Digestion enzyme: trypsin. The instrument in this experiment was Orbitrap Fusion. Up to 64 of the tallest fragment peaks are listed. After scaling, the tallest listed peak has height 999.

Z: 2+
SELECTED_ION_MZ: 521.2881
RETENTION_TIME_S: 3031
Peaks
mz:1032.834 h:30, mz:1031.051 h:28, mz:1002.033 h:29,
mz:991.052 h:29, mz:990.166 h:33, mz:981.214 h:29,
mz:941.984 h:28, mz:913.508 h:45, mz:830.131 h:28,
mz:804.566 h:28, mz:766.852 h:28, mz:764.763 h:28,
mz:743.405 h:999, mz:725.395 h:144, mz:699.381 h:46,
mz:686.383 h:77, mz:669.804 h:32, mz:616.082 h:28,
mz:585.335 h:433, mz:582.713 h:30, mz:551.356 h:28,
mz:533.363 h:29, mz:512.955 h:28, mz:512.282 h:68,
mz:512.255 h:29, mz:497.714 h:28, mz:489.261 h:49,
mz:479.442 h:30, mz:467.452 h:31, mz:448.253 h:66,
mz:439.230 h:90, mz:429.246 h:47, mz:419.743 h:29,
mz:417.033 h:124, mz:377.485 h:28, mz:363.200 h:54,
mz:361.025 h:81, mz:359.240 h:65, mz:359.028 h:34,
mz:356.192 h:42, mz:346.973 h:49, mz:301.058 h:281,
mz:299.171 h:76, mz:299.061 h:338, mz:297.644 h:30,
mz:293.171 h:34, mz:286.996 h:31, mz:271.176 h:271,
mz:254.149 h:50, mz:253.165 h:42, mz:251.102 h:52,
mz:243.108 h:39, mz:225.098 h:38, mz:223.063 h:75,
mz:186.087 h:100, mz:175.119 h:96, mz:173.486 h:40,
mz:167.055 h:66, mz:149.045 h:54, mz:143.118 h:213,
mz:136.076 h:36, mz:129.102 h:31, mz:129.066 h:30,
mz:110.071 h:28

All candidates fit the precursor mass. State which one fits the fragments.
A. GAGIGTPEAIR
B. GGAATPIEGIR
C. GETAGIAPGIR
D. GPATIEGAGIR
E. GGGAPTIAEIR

A.

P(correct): 0.99
Identified fragments:
b_2 129.066
y_1 175.119
b_3 186.087
y_2-NH3 271.176
y_5++ 293.171
b_4 299.171
b_5 356.192
y_3 359.240
y_7-H2O++ 363.200
y_8-H2O++ 419.743
b_6-H2O 439.230
y_9-H2O++ 448.253
precursor-H2O++ 512.282
y_5 585.335
y_6 686.383
y_7-H2O 725.395
y_7 743.405
y_9 913.508